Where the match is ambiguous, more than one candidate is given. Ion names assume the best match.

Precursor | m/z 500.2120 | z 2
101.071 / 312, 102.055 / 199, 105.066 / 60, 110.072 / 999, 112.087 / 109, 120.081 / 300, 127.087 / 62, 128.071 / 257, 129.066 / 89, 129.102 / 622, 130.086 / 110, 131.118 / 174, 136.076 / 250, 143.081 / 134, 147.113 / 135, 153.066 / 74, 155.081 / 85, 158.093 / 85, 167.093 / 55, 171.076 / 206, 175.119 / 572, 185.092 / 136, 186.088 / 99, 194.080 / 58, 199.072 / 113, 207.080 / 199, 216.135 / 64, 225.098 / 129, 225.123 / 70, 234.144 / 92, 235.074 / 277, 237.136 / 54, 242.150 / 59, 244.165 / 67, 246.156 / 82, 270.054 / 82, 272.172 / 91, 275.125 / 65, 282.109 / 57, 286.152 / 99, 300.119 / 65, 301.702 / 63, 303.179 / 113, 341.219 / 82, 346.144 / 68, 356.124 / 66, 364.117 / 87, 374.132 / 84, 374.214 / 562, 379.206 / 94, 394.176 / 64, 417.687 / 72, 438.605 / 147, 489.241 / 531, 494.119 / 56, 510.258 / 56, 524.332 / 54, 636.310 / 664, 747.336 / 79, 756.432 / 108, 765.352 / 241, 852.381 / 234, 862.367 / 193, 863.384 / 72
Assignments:
- 175.119: y1+ +R
- 303.179: y2+ +Q
- 374.214: y3+ +A
- 489.241: y4+ +D
- 636.310: y5+ +F
- 765.352: y6+ +E
- 852.381: y7+ +S
- 235.074: b2+ +M(+15.99)S
- 364.117: b3+ +E
- 158.093: y1-NH3+
- 286.152: y2-NH3+
- 747.336: y6-H2O+
- 417.687: y7-H2O++
- 171.076: b2-CH4SO+
- 300.119: b3-CH4SO+
- 207.080: a2+
- 101.071: imm Q
- 102.055: imm E
- 112.087: imm R-NH3
- 120.081: imm F
Assignment: M(+15.99)SEFDAQR (prob. 99%)
Modifications: oxidation on M1 | Theoretical neutral mass: 998.4127 Da | Bonds covered: 7 of 7 | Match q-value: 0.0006 | Neutral mass: 998.409 Da

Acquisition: The proteins were cleaved with trypsin. The measurements used Q Exactive HF as the mass spectrometer and HCD for fragmentation.